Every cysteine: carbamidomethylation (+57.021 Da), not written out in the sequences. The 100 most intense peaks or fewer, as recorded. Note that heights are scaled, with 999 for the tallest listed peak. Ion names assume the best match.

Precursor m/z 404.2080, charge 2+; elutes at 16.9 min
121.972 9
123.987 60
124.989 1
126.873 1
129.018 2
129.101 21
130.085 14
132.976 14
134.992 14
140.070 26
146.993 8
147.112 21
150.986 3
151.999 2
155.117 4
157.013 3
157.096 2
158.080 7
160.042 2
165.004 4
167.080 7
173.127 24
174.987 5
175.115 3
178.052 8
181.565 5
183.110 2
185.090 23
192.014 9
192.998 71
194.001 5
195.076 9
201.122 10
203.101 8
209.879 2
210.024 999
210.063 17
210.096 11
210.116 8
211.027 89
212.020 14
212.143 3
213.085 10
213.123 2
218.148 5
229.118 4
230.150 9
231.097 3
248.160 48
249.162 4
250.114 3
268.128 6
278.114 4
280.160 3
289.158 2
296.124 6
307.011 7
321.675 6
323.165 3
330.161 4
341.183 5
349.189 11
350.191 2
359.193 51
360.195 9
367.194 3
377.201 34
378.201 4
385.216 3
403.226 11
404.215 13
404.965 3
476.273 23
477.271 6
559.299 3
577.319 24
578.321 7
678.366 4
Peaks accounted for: y1 +K 147.112 | y2 +T 248.160 | y3 +E 377.201 | y4 +V 476.273 | y5 +T 577.319 | y5 2+ 289.158 | y6 +T 678.366 | b2 +ET 231.097 | y1-H2O 129.101 | y1-NH3 130.085 | y2-H2O 230.150 | y3-H2O 359.193 | y5-H2O 559.299 | y5-H2O 2+ 280.160 | b2-H2O 213.085 | a2 203.101 | y2 isotope 249.162 | y3-H2O isotope 360.195 | y3 isotope 378.201 | y5 isotope 578.321
Best hit: ETTVETK, 90%
Modifications: none | Elemental formula: C33H58N8O15 | Monoisotopic mass: 806.4022 Da | Error: -0.9 ppm | Organism: Homo sapiens | Measured neutral mass: 806.401 Da | Stretches of unproven order: none

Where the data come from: The sample was obtained from Homo sapiens. The protein sample was treated with trypsin for digestion. Instrument: Orbitrap Eclipse (fragmentation by HCD).